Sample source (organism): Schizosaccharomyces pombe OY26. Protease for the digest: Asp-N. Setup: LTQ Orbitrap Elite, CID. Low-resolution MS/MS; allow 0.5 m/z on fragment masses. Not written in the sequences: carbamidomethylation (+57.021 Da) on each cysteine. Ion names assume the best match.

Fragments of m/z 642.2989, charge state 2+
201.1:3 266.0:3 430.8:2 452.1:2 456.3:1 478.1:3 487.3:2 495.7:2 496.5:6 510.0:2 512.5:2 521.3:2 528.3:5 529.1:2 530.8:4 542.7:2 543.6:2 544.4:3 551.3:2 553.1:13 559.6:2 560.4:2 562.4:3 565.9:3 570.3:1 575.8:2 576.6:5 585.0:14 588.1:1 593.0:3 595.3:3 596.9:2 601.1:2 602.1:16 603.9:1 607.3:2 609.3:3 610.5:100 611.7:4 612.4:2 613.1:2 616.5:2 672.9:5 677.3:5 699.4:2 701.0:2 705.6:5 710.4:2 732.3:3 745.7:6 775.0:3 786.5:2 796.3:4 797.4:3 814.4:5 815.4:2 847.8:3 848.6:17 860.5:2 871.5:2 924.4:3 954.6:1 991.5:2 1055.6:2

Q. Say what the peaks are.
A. 266.0 [y2 +SC]; 924.4 [y8]; 528.3 [y9++ +M]; 585.0 [y10++ +I]; 814.4 [b7]; 553.1 [b10++ +GM(+15.99)S]; 201.1 [a2]; 815.4 [b7 isotope]

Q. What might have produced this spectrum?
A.
* DIMKRGLGM(+15.99)SC - firm